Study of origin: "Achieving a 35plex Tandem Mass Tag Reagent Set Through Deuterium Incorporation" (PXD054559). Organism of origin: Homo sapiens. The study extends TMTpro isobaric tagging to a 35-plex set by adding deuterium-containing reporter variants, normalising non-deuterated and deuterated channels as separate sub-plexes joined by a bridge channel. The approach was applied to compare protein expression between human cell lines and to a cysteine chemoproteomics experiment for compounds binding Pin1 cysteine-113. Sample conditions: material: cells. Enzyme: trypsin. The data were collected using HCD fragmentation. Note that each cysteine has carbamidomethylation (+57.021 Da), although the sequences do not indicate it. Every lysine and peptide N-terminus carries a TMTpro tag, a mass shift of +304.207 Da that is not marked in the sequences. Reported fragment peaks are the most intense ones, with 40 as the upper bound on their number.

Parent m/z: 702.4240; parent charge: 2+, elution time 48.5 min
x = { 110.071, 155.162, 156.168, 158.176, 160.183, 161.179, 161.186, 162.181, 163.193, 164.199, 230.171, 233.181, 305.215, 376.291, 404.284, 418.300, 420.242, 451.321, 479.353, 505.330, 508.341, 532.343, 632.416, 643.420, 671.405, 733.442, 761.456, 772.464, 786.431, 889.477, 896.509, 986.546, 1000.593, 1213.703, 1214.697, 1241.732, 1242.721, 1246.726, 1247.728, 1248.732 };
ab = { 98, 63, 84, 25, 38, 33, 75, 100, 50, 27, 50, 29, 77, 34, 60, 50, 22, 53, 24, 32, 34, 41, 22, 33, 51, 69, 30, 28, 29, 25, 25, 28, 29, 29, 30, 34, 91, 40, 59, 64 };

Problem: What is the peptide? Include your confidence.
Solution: LSLDYGK (99%)

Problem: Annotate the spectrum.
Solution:
305.22 → tag ion
733.44 → b4
451.32 → y1
671.41 → y3
418.30 → b1
508.34 → y2
505.33 → b2
786.43 → y4
986.55 → y6
896.51 → b5

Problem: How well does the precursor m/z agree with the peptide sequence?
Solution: The deviation from the calculated m/z of 702.4231 is +1.2 ppm.

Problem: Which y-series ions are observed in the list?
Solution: y1, y2, y3, y4 and y6.